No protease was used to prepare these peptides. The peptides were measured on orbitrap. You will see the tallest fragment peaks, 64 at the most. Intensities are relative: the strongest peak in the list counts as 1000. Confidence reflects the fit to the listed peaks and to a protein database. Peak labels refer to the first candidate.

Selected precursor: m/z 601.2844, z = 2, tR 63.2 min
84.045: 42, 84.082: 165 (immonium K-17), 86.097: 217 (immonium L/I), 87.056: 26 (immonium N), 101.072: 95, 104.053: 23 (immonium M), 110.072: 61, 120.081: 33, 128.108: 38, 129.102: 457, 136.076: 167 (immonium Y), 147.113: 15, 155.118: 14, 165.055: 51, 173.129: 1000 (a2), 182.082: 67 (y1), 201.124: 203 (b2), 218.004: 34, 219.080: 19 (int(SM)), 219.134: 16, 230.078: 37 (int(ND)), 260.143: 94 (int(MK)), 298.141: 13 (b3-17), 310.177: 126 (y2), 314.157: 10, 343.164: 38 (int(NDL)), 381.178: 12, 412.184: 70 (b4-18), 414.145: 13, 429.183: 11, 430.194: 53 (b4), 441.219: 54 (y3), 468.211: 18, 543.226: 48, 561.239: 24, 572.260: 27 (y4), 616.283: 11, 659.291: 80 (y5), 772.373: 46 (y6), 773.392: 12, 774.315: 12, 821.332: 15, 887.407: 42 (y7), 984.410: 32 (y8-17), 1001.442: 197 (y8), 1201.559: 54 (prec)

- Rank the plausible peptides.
  TVNDLSMMKY - 99%

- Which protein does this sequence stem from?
  Carnosine N-methyltransferase (CARNMT1, Q8N4J0), residues 387 to 396.

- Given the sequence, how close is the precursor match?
  Calculated m/z: 601.2832; error: +2.0 ppm.

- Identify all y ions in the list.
  y1, y2, y3, y4, y5, y6, y7 and y8.

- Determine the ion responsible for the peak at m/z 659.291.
  You are looking at y5 at m/z 659.291, which corresponds to the last 5 residues (SMMKY), charge 1+.